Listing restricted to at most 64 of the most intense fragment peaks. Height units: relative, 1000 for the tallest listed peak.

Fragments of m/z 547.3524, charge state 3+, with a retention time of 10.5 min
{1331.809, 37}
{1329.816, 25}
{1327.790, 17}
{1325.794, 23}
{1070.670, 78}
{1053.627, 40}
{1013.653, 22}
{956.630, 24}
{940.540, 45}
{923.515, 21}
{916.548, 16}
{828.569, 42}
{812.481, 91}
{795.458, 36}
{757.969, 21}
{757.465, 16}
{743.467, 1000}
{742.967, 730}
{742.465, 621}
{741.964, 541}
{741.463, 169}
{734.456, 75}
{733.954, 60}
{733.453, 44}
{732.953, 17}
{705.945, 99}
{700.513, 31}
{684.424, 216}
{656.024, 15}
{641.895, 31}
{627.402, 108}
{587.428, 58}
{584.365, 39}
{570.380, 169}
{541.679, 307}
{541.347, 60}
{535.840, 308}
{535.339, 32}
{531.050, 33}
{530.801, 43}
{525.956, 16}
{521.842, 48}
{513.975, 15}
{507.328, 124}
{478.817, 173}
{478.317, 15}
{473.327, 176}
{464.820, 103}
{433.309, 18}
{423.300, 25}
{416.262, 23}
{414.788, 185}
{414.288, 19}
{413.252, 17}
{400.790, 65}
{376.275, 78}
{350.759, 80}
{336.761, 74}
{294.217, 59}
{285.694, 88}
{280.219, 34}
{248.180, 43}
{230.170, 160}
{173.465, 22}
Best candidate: (tmt)-K(tmt)IQQGGPPK(tmt) (confident, 99%)
Formula: C66[13C]12H133N16[15N]3O18
Theoretical neutral mass: 1639.0390 Da
Precursor mass error: -2.2 ppm
Share of listed intensity explained: 40%
Bonds covered: 8 of 8
From protein: methylcrotonoyl-CoA carboxylase (CTHT_0013320, G0S1E6)
Organism: Chaetomium thermophilum
Neutral mass: 1639.035 Da
Order not shown by the fragments: none
Annotated peaks: 230.170 whole tag, 285.694 y3²⁺, 294.217 b1²⁺, 350.759 b2²⁺, 376.275 y1, 414.788 b3²⁺, 473.327 y2, 478.817 b4²⁺, 507.328 b5²⁺, 535.840 b6²⁺, 541.347 p-H2O³⁺, 541.679 p-NH3³⁺, 570.380 y3, 584.365 b7²⁺, 587.428 b1, 627.402 y4, 684.424 y5, 700.513 b2, 795.458 y6-NH3, 812.481 y6, 828.569 b3, 923.515 y7-NH3, 940.540 y7, 956.630 b4, 1013.653 b5, 1053.627 y8, 1070.670 b6

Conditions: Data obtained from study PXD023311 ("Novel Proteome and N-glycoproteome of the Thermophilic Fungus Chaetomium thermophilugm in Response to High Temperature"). This sample is of Thermochaetoides thermophila origin. Cleaved with trypsin. Acquisition: HCD on Q Exactive Plus.